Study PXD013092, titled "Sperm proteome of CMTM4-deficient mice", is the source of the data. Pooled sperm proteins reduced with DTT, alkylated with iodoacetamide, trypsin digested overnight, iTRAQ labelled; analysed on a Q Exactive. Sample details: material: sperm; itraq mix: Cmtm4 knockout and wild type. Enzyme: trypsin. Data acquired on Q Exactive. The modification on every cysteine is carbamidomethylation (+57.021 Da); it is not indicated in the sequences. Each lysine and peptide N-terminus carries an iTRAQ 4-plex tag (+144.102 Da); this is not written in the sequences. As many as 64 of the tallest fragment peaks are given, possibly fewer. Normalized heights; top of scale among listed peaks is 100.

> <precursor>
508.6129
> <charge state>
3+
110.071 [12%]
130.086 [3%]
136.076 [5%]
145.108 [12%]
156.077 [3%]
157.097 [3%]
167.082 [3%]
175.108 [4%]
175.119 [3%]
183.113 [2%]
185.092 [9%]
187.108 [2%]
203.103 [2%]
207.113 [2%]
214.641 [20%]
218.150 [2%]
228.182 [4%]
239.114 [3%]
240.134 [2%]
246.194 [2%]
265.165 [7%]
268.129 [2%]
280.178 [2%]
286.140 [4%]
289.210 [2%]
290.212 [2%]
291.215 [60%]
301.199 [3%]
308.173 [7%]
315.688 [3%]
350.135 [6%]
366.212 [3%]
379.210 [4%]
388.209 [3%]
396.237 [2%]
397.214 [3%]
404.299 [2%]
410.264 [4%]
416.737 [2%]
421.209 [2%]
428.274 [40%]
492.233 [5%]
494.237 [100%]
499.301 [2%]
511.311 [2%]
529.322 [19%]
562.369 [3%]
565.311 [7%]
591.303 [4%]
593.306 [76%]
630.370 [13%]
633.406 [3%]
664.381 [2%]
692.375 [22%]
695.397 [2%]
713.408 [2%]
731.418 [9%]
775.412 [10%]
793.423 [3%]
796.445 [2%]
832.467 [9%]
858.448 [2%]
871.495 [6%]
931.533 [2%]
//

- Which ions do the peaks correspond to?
  494.237 is b(3), 593.306 is b(4), 291.215 is y(1), 428.274 is y(2), 692.375 is b(5), 214.641 is y(2)²⁺, 529.322 is y(3), 630.370 is y(4), 110.071 is imm(H), 145.108 is tag ion, 775.412 is b(6)-H2O, 832.467 is y(6), 731.418 is y(5), 185.092 is internal-TT-H2O, 565.311 is a(4), 308.173 is b(1), 265.165 is y(3)²⁺, 136.076 is imm(Y), 379.210 is b(2), 410.264 is y(2)-H2O, 175.108 is internal-TT-CO, 286.140 is internal-ADV, 239.114 is internal-TH, 315.688 is y(4)²⁺, 366.212 is y(5)²⁺, 793.423 is b(6), 511.311 is y(3)-H2O, 931.533 is y(7), 203.103 is internal-TT, 664.381 is a(5), 280.178 is a(1), 416.737 is y(6)²⁺, 713.408 is y(5)-H2O

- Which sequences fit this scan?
  YADVVTTTTHK
ID confidence: almost certain
Could also be: none